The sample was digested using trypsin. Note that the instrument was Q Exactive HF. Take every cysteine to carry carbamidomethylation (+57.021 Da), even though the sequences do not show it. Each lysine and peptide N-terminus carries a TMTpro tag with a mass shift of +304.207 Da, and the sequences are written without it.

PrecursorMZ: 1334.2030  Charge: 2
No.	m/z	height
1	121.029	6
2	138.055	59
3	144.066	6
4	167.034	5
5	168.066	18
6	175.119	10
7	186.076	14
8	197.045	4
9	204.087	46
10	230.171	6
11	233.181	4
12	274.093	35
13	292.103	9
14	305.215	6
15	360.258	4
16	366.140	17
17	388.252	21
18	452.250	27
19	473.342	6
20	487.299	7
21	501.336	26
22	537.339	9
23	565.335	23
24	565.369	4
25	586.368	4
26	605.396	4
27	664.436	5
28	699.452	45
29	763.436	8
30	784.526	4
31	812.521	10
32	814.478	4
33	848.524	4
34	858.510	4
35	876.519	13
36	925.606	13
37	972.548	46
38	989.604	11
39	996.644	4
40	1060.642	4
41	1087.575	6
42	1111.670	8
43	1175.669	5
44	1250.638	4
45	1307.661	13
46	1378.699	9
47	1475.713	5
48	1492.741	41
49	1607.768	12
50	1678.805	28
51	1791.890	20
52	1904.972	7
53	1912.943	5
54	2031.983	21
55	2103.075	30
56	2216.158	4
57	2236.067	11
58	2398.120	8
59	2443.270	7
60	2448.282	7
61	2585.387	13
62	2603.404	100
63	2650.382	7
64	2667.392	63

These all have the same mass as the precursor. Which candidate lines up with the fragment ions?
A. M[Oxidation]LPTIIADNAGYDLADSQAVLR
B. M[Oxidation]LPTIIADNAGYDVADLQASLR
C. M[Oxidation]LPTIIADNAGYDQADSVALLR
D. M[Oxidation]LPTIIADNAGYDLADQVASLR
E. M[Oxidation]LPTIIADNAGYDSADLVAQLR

Answer: E
Matches among the b and y ions: 21 for A, 20 for B, 20 for C, 20 for D and 24 for E.

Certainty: secure, 99%
Marked peaks: 2667.392 -> parent, 972.548 -> y9, 699.452 -> y6, 1492.741 -> y14, 2103.075 -> y20, 1678.805 -> y16, 452.250 -> b1, 501.336 -> b2-CH4SO, 565.335 -> b2, 1791.890 -> y17, 1307.661 -> y12, 925.606 -> b6-CH4SO, 876.519 -> b5, 1607.768 -> y15, 989.604 -> b6, 175.119 -> y1, 812.521 -> b5-CH4SO, 537.339 -> a2, 1378.699 -> y13, 1111.670 -> b8-CH4SO, 763.436 -> b4, 487.299 -> y4, 1904.972 -> y18, 305.215 -> cleaved tag, 1087.575 -> y10, 1175.669 -> b8, 1475.713 -> y14-NH3, 848.524 -> a5, 996.644 -> b7-CH4SO, 814.478 -> y7, 2216.158 -> y21, 586.368 -> y5, 1250.638 -> y11, 1060.642 -> b7, 858.510 -> b5-H2O